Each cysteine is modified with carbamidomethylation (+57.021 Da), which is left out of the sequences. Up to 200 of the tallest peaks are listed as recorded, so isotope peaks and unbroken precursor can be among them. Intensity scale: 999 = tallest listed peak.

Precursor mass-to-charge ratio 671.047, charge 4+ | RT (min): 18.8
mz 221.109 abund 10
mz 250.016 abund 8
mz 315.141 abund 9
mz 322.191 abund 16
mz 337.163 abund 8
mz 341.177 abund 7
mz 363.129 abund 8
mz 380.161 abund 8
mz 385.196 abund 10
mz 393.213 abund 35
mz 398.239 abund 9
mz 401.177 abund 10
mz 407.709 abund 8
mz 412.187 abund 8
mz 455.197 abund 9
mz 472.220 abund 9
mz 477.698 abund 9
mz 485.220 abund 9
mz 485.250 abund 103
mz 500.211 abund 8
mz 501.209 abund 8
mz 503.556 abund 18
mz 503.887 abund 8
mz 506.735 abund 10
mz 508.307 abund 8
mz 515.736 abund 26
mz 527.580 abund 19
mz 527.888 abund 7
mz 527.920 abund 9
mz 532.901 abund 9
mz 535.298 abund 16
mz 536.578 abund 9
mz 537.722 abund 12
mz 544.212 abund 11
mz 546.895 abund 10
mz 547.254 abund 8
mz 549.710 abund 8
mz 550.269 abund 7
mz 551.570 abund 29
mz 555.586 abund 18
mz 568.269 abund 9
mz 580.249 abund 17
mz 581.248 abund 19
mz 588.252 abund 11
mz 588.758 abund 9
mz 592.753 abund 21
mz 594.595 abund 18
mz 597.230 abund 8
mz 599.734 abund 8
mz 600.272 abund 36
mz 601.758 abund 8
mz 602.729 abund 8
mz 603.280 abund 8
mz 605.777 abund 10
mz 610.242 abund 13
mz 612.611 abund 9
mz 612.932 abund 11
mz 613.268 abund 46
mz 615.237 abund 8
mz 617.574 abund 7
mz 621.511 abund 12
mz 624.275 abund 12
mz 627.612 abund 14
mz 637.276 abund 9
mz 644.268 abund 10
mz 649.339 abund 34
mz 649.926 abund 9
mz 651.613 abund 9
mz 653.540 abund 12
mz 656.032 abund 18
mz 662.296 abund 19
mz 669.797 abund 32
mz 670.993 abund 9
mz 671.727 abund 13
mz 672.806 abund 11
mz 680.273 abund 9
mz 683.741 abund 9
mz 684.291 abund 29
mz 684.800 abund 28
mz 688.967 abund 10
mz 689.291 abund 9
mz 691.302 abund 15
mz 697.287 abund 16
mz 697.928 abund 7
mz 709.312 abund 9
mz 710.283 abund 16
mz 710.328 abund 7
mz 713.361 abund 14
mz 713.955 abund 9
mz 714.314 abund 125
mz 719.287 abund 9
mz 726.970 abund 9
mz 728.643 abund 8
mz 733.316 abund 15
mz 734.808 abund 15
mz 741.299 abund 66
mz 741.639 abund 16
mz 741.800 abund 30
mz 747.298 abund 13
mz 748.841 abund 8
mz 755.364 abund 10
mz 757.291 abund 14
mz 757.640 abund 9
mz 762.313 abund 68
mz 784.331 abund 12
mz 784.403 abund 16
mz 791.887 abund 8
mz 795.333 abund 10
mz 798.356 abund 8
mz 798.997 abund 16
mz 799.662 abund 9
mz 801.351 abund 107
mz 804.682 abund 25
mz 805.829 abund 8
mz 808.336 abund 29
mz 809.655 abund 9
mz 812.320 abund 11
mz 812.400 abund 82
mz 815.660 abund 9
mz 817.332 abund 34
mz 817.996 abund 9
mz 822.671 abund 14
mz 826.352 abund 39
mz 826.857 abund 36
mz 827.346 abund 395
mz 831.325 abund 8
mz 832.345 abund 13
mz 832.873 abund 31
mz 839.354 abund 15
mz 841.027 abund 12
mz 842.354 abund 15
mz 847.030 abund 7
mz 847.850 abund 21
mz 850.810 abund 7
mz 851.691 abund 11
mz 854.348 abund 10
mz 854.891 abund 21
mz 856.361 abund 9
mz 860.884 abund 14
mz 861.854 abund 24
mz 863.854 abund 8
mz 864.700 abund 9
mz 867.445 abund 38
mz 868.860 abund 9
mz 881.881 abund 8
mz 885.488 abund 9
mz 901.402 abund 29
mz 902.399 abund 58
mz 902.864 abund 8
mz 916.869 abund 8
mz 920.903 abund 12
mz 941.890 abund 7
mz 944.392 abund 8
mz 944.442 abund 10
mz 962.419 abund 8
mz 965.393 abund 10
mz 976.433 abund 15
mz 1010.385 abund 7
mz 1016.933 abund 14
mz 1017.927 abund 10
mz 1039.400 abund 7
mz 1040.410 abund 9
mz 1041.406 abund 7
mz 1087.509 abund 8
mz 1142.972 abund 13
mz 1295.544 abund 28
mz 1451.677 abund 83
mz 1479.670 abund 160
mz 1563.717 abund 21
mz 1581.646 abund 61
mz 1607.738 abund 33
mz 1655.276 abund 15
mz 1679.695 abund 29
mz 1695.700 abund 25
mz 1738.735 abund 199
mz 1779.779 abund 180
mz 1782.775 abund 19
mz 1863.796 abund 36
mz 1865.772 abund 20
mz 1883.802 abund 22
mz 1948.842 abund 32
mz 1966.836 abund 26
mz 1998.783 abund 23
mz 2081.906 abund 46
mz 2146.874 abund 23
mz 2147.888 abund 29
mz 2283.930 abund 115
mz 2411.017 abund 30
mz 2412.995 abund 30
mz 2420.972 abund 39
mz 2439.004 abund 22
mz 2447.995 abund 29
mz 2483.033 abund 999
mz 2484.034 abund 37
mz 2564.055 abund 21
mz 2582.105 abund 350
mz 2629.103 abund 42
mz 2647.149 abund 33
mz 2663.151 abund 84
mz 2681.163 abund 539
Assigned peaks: none
Proposed peptides: unknown
Neutral mass: 2680.159 Da

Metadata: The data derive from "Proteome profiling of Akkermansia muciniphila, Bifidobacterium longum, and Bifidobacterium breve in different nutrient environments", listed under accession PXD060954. Sample species: Akkermansia muciniphila ATCC BAA-835. The sample was digested using trypsin. The mass spectrometer was timsTOF Pro.